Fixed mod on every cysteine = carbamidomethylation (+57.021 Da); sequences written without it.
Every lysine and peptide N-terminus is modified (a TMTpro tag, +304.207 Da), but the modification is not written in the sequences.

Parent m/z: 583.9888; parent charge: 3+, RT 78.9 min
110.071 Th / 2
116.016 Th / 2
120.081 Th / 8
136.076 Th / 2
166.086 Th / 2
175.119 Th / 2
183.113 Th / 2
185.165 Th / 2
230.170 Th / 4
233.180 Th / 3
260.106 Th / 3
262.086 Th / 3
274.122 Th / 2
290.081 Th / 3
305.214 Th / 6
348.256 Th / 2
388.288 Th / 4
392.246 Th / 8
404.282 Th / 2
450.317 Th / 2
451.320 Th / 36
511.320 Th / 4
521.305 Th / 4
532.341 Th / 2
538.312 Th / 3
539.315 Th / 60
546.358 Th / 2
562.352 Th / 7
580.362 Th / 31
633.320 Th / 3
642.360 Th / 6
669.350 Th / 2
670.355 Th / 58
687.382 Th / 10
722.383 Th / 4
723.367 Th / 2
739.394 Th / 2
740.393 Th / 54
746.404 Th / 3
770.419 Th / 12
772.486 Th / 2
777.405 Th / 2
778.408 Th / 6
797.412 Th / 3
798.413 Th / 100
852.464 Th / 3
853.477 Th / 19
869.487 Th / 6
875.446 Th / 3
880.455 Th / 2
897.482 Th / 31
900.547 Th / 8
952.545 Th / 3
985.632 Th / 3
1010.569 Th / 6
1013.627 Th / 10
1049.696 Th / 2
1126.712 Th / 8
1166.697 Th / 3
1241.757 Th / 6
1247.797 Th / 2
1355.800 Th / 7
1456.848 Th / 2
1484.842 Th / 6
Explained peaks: 451.320 -> y1 +K | 580.362 -> y2 +E | 740.393 -> y3 +C | 853.477 -> y4 +L | 952.545 -> y5 +V | 392.246 -> b1 +S | 539.315 -> b2 +F | 670.355 -> b3 +M | 798.413 -> b4 +Q | 897.482 -> b5 +V | 1010.569 -> b6 +L | 562.352 -> y2-H2O | 722.383 -> y3-H2O | 723.367 -> y3-NH3 | 521.305 -> b2-H2O | 880.455 -> b5-NH3 | 511.320 -> a2 | 642.360 -> a3 | 770.419 -> a4 | 869.487 -> a5 | 260.106 -> int(MQ) | 262.086 -> int(CE-CO) | 274.122 -> int(LC) | 290.081 -> int(CE) | 120.081 -> Imm-F | 305.214 -> intact tag
Call: SFMQVLCEK (secure)
PTMs: only the fixed ones
Monoisotopic mass: 1748.9450 Da
Share of listed intensity explained: 79%
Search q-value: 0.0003
Taxon: Rattus norvegicus
Residues whose order the peaks leave open: none
Probable second peptide in the scan: VAGMDVELTVEER, 3+, precursor 584.64. Ions: 175.119 -> y1 | 532.341 -> b3 | 633.320 -> y5 | 746.404 -> y6 | 778.408 -> b5 | 875.446 -> y7

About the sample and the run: The sample under study is from Rattus norvegicus. Conditions of this sample: material: hippocampus; time: aged (70 weeks old at start); tmt mix: ethanol gavage and water gavage rats; fraction: 15. The digesting enzyme was trypsin. Data were collected on Q Exactive HF.